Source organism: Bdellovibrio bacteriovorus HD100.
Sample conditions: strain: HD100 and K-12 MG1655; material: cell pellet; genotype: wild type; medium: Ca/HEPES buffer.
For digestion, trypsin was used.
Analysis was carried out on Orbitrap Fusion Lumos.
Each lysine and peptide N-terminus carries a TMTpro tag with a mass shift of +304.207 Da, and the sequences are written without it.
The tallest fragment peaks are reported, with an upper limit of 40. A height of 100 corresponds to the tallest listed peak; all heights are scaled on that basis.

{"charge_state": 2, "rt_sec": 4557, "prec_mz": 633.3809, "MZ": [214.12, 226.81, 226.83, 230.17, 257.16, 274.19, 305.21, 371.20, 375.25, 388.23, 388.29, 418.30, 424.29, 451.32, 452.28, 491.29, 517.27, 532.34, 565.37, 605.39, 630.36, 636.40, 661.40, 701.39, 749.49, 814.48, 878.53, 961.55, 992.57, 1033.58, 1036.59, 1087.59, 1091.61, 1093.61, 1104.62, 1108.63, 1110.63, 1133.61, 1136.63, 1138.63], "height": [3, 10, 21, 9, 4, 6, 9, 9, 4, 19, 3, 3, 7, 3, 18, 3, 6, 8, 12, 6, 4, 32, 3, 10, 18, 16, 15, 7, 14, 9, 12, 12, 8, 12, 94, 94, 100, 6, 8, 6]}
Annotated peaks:
* 274.19 = y2
* 388.23 = y3
* 517.27 = y4
* 630.36 = y5
* 701.39 = y6
* 814.48 = y7
* 452.28 = b1
* 565.37 = b2
* 636.40 = b3
* 749.49 = b4
* 878.53 = b5
* 992.57 = b6
* 257.16 = y2-NH3
* 371.20 = y3-NH3
* 424.29 = a1
* 305.21 = tag ion
Sequence: FLALENVR
Posterior probability: 0.99
Also possible: none in contention
Calculated mass: 1264.7464 Da
Precursor error: +0.7 ppm
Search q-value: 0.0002
Taxon: Bdellovibrio bacteriovorus
Precursor neutral mass: 1264.747 Da
Residues whose order the peaks leave open: V7-R8